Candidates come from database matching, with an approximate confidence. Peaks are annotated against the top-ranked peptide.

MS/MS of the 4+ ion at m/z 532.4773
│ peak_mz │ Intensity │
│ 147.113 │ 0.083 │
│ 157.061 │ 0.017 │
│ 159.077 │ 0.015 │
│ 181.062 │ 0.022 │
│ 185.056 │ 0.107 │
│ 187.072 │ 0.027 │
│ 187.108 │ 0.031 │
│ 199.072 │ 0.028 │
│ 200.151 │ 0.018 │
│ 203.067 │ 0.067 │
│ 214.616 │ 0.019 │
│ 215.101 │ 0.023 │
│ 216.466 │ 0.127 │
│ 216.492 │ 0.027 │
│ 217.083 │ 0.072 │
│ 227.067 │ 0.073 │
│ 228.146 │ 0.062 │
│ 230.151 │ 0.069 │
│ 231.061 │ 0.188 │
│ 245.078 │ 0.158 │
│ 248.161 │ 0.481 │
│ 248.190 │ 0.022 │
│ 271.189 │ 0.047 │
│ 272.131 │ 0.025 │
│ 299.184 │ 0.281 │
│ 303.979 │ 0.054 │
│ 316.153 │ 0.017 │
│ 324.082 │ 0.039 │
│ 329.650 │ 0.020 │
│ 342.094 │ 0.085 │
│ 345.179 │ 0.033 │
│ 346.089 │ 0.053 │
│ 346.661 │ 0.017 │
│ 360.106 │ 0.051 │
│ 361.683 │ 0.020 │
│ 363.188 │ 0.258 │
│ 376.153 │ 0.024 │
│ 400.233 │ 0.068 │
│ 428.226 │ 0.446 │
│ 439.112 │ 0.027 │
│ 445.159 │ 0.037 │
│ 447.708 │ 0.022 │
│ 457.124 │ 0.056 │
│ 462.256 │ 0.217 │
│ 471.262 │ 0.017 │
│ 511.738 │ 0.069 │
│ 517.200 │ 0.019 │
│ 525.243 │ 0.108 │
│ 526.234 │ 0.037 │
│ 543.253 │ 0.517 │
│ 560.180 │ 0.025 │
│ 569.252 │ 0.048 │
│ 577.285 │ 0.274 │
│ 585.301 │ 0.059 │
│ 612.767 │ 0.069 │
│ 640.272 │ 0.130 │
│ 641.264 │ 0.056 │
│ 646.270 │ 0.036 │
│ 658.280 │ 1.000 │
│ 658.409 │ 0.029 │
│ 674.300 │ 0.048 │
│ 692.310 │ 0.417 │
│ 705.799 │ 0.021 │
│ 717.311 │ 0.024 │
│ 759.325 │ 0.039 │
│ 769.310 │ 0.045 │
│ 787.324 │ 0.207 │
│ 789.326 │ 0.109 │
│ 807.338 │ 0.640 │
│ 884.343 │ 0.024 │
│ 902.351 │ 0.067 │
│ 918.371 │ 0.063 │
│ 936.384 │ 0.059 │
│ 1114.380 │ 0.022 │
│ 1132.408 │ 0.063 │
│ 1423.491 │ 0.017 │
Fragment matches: 345.179 a3, 361.683 y6^2, 447.708 y8^2, 511.738 y10^2, 569.252 y11^2, 585.301 y5, 612.767 y12^2, 646.270 b6, 705.799 y14^2, 717.311 b7
Candidate: KDESEGAGESDGAGDHPEPSR
Match confidence: 90%
Modifications: none
Elemental formula: C83H127N27O39
Mass error: +0.8 ppm
Intensity explained: 5%
Bond coverage: 8 of 20
Protein: A-kinase anchoring protein 12 (AKAP12, A0A3Q1MSB2)
Protein positions: 189-209
Protein's organism: Bos taurus
Measured neutral mass: 2125.880 Da
Probably mixed in: RAAEDDEDDDVDTK (3+, m/z 531.89): 147.113 y1, 228.146 b2, 248.161 y2, 299.184 b3, 363.188 y3, 428.226 b4, 462.256 y4, 543.253 b5, 577.285 y5, 658.280 b6, 692.310 y6, 787.324 b7, 807.338 y7, 902.351 b8, 936.384 y8, 1132.408 b10

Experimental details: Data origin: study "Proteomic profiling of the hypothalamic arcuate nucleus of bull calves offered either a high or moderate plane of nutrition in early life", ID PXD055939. The material is from Bos taurus. Recorded for this sample: material: hypothalamic arcuate nucleus. Peptides were produced with trypsin as the protease. The instrument in this experiment was Q Exactive HF; ions were fragmented by HCD.